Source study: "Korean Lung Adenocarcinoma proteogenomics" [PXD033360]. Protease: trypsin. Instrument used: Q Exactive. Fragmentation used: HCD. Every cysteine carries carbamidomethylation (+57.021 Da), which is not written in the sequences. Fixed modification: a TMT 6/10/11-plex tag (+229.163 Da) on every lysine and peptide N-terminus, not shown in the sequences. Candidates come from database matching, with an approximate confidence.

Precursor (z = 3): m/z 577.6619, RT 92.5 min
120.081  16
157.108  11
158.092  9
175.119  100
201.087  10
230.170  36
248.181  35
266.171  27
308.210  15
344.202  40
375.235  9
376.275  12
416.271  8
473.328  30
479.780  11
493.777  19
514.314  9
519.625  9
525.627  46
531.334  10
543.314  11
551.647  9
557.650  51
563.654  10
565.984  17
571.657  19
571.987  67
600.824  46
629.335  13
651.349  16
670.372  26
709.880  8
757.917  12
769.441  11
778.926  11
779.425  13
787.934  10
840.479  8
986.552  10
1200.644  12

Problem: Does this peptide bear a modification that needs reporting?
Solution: No, there is none to report.

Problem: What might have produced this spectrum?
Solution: SVRDVAEVDTVRR
Reliability: 99%

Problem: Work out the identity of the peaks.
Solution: [(157.108, "y(1)-H2O"), (158.092, "y(1)-NH3"), (175.119, "y(1)"), (201.087, "int. AE"), (230.170, "whole tag"), (266.171, "y(4)++"), (344.202, "b(4)++"), (416.271, "b(2)"), (493.777, "b(7)++"), (514.314, "y(4)-NH3"), (531.334, "y(4)"), (543.314, "b(8)++"), (571.657, "parent-H2O+++"), (571.987, "parent-NH3+++"), (600.824, "b(9)++"), (629.335, "y(5)-NH3"), (651.349, "b(10)++"), (670.372, "b(4)-NH3"), (769.441, "b(5)-NH3"), (778.926, "b(12)++"), (779.425, "b(12)++ isotope"), (840.479, "b(6)-NH3"), (986.552, "b(7)"), (1200.644, "b(9)")]

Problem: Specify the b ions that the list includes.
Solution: b2, b4, b7, b8, b9, b10 and b12.